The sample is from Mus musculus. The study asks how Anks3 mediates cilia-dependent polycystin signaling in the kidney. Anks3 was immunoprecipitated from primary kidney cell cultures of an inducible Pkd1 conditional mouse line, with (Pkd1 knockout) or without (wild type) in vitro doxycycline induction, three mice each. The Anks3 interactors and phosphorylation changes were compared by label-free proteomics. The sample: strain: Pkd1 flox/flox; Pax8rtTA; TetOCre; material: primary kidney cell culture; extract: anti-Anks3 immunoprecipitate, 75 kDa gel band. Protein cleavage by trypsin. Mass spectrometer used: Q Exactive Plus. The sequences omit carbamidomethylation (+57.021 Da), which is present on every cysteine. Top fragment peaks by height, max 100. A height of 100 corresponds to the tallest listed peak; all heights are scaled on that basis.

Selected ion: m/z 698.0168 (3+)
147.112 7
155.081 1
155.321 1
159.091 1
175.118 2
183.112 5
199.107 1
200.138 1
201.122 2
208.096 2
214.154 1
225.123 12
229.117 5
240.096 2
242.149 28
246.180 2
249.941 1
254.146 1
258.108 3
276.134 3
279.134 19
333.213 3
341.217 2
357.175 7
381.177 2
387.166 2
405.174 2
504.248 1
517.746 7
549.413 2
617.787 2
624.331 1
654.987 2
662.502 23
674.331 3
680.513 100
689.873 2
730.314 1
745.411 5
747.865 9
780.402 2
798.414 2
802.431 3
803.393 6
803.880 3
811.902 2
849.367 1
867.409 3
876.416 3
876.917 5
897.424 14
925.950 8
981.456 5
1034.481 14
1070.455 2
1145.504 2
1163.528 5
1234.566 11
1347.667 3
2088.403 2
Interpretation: LQVEQFLAEHGSEYQSVK, probability 99%
Modifications: none; Mass error: +0.6 ppm; Share of listed intensity explained: 49%; Bond coverage: 13 of 17; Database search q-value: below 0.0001
Explained peaks: 242.149 is b2, 897.424 is y8, 1034.481 is y9, 225.123 is b2-NH3, 1234.566 is y11, 747.865 is y13++, 925.950 is y16++, 357.175 is int. QVE, 517.746 is y9++, 147.112 is y1, 803.393 is y14-NH3++, 876.917 is y15++ iso1, 981.456 is y17-NH3++, 229.117 is int. VE, 1163.528 is y10, 876.416 is y15++, 674.331 is y12++, 276.134 is int. QF, 333.213 is y3, 867.409 is y15-H2O++, 258.108 is int. EQ, 1347.667 is y12, 405.174 is int. EQF, 811.902 is y14++, 387.166 is int. EQF-H2O, 341.217 is b3, 201.122 is int. VE-CO, 617.787 is y11++, 1145.504 is y10-H2O, 240.096 is int. EQ-H2O, 246.180 is y2, 624.331 is y5, 214.154 is a2